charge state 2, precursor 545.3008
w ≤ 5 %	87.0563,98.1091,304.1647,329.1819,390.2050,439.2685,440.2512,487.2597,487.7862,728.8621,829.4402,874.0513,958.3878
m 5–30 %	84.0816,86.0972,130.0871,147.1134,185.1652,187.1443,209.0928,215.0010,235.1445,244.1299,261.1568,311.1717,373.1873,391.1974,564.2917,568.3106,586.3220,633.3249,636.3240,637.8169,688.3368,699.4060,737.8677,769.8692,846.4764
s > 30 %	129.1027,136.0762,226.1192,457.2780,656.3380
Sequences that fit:
  DKFLEPVNK (99%)
PTMs: none; Elemental formula: C50H80N12O15; Precursor error: +0.4 ppm; Share of listed intensity explained: 65%; Protein match: 60S ribosomal protein L27 (PF3D7_1460700, Q8IKM5); Location: 120-128; Taxon: Plasmodium falciparum
Interpreted peaks: 129.1027: y1-H2O+ | 457.2780: y4+ | 226.1192: b2-H2O+ | 244.1299: b2+ | 261.1568: y2+ | 846.4764: y7+ | 86.0972: immonium L/I | 84.0816: immonium K-NH3 | 699.4060: y6+ | 147.1134: y1+ | 391.1974: b3+ | 586.3220: y5+ | 373.1873: b3-H2O+ | 130.0871: y1-NH3+ | 568.3106: y5-H2O+ | 633.3249: b5+ | 311.1717: int(PVN) | 487.2597: b4-NH3+ | 390.2050: int(FLE) | 487.7862: y8++ | 439.2685: y4-H2O+ | 829.4402: b7+ | 440.2512: y4-NH3+ | 87.0563: immonium N

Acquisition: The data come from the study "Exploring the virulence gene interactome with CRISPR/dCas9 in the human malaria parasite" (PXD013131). Organism: Plasmodium falciparum 3D7. The sample: strain: 3D7. Proteolysis: trypsin. Data were collected with HCD fragmentation on Q Exactive HF-X.